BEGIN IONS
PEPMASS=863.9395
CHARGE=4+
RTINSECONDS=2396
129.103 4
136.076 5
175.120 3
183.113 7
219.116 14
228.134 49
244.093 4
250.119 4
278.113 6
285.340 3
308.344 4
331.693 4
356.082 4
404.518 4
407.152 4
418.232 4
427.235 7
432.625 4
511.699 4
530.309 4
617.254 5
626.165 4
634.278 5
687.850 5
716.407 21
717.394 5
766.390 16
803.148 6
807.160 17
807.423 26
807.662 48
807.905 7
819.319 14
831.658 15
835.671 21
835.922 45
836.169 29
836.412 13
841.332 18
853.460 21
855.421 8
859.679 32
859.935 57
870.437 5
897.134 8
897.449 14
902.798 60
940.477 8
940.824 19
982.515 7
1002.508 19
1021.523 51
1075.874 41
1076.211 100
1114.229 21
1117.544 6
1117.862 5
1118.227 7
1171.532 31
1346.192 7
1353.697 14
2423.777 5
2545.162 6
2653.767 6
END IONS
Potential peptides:
1) INYGGEIPKSMYVRDQVKTQYEHSVQINR - good, 90%
Elemental formula: C151H238N44O47S | Monoisotopic mass: 3451.7307 Da | Precursor mass error: -0.5 ppm | Explained intensity: 66% | Bonds covered: 13 of 28 | Protein match: SEC14-like protein 3 (SEC14L3, Q9UDX4) | Taxon: Homo sapiens | Observed mass: 3451.729 Da | Order not fixed by the main ion series: G5-E6, K9-K18, T19-Y21, S24-V25, Q26-N28
Matched peaks: 136.076 immonium Y | 175.120 y1 | 228.134 b2 | 244.093 internal-GGE | 278.113 internal-YGG | 418.232 y7-H2O²⁺ | 427.235 y7²⁺ | 530.309 y4 | 617.254 b6-NH3 | 634.278 b6 | 687.850 y11²⁺ | 716.407 y6 | 766.390 y26⁴⁺ | 807.160 y27⁴⁺ | 835.671 y28⁴⁺ | 835.922 y28⁴⁺+i | 836.169 y28⁴⁺+2i | 836.412 y28⁴⁺+3i | 853.460 y7 | 859.679 precursor-NH3⁴⁺ | 859.935 precursor-NH3⁴⁺+i | 870.437 y21³⁺ | 902.798 y22³⁺ | 940.477 y23³⁺ | 982.515 y8 | 1002.508 y25³⁺ | 1021.523 y26³⁺ | 1075.874 y27³⁺ | 1076.211 y27³⁺+i | 1353.697 y22²⁺

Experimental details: Organism of origin: Homo sapiens. The protease here was trypsin. How were the ions fragmented? By HCD.